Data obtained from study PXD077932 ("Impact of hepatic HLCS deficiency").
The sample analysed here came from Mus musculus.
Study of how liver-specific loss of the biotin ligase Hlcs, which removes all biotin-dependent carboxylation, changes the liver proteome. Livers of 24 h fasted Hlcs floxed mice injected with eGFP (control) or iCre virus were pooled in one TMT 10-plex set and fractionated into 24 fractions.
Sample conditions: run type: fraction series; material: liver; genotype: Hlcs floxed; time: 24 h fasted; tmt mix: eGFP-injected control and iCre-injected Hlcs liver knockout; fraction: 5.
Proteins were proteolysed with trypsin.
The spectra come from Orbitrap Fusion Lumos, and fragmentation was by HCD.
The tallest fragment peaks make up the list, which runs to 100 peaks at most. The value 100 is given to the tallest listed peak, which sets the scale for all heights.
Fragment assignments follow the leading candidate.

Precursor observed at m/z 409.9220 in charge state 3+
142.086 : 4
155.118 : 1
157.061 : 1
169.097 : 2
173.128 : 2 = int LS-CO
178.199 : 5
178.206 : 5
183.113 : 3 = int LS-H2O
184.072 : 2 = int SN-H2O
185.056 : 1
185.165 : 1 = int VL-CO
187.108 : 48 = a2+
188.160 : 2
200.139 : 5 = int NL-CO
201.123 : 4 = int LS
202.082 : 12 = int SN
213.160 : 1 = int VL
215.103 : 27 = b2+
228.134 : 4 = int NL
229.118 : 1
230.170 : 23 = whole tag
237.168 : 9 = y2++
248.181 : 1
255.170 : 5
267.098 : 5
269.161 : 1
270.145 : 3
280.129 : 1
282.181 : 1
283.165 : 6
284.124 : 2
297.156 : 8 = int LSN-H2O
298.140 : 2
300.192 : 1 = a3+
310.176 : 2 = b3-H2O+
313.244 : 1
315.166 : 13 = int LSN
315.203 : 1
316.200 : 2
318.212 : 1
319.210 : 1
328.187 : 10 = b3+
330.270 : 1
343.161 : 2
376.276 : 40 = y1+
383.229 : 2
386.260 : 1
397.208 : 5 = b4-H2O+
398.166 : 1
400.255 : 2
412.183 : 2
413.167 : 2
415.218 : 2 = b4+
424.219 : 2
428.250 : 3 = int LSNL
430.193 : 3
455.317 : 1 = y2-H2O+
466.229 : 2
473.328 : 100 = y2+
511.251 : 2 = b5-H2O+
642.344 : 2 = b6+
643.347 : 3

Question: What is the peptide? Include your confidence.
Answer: DVLSNLIPK[+229.1629]
Reliability: 99%

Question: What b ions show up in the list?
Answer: b2, b3, b4 and b6.